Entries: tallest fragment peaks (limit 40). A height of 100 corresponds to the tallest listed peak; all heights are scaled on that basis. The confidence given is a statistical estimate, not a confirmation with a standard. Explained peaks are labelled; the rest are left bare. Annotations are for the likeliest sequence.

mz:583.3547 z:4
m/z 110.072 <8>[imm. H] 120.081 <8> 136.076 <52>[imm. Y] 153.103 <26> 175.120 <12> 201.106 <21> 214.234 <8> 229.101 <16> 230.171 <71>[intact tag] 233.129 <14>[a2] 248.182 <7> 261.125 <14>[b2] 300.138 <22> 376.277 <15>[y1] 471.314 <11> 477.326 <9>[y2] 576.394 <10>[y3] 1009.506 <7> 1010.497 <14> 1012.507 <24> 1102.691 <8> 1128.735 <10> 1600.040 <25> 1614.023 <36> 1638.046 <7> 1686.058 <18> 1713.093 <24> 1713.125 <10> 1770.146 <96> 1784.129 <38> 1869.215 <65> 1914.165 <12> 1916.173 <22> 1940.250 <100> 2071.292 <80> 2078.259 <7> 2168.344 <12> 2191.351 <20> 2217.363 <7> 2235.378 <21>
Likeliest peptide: YPMAVGLNK(tmt)GHK(tmt)VTK(tmt)
Match confidence: leaning
Other contenders: none

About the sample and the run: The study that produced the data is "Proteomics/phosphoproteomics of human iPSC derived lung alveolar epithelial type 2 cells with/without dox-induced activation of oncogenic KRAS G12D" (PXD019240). This sample is of Homo sapiens origin. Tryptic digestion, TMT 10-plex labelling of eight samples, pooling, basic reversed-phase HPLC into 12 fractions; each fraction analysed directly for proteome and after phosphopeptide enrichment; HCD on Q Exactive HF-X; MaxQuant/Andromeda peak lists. Experimental condition: strain: iPSC line with NKX2-1 GFP and SFTPC tdTomato reporters; material: iPSC-derived alveolar epithelial type 2 cells; genotype: doxycycline-inducible KRAS G12D in AAVS1; extract: whole proteome; tmt mix: doxycycline vs vehicle. The digesting enzyme was trypsin. Note that the instrument was Q Exactive HF-X. Fragment m/z values are singly charged equivalents where a charge could be assigned, and as recorded otherwise.